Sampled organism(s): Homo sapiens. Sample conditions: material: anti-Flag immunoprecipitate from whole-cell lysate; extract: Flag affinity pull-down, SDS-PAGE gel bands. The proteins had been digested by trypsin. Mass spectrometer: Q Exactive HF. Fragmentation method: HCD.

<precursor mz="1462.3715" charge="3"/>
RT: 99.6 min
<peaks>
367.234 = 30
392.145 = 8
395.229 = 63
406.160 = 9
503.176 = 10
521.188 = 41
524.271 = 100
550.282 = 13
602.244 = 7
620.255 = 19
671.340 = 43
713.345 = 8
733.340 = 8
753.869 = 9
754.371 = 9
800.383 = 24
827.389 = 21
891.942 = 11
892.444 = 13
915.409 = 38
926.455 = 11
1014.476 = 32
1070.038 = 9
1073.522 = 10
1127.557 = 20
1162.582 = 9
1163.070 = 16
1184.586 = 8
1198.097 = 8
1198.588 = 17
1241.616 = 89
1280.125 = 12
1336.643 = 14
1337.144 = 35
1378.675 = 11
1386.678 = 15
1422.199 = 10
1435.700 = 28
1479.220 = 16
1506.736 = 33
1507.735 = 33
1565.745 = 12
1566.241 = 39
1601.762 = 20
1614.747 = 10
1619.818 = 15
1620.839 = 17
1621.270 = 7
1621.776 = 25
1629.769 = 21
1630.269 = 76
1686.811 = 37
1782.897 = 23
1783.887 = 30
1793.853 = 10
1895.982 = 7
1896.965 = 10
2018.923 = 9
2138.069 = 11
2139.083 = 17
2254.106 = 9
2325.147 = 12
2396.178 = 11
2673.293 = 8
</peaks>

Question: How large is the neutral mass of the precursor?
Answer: The neutral mass is 4384.093 Da, from (m/z − 1.00728) × 3.

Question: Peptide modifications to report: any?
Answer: Yes. Present: cyclisation to pyroglutamate on the N-terminus and propionamide on C13.

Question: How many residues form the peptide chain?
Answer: Its length is 40 residues.

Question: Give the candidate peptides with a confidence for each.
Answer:
1. [Gln->pyro-Glu]-QALVEFEDVLGAC[Propionamide]NAVNYAADNQIYIAGHPAFVNYSTSQK (99%)

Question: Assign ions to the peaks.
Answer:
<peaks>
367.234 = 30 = a4
392.145 = 8 = internal FED
395.229 = 63 = b4
406.160 = 9 = internal EFE
503.176 = 10 = ?
521.188 = 41 = internal EFED
524.271 = 100 = b5
550.282 = 13 = y5
602.244 = 7 = ?
620.255 = 19 = ?
671.340 = 43 = b6
713.345 = 8 = y6
733.340 = 8 = ?
753.869 = 9 = y14^2+
754.371 = 9 = y14^2+ iso1
800.383 = 24 = b7
827.389 = 21 = y7
891.942 = 11 = y16^2+
892.444 = 13 = y16^2+ iso1
915.409 = 38 = b8
926.455 = 11 = y8
1014.476 = 32 = b9
1070.038 = 9 = ?
1073.522 = 10 = y9
1127.557 = 20 = b10
1162.582 = 9 = y21^2+
1163.070 = 16 = ?
1184.586 = 8 = b11
1198.097 = 8 = y22^2+
1198.588 = 17 = y22^2+ iso1
1241.616 = 89 = y11
1280.125 = 12 = ?
1336.643 = 14 = y24^2+
1337.144 = 35 = y24^2+ iso1
1378.675 = 11 = y12
1386.678 = 15 = ?
1422.199 = 10 = ?
1435.700 = 28 = y13
1479.220 = 16 = ?
1506.736 = 33 = y14
1507.735 = 33 = y14 iso1
1565.745 = 12 = y28^2+
1566.241 = 39 = y28^2+ iso1
1601.762 = 20 = ?
1614.747 = 10 = b15
1619.818 = 15 = y15
1620.839 = 17 = ?
1621.270 = 7 = b30^2+
1621.776 = 25 = b30^2+ iso1
1629.769 = 21 = y30^2+
1630.269 = 76 = y30^2+ iso1
1686.811 = 37 = ?
1782.897 = 23 = y16
1783.887 = 30 = y16 iso1
1793.853 = 10 = ?
1895.982 = 7 = y17
1896.965 = 10 = ?
2018.923 = 9 = ?
2138.069 = 11 = y19
2139.083 = 17 = y19 iso1
2254.106 = 9 = ?
2325.147 = 12 = ?
2396.178 = 11 = ?
2673.293 = 8 = ?
</peaks>

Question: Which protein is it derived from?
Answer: Heterogeneous nuclear ribonucleoprotein L (HNRNPL, P14866), residues 139 to 178.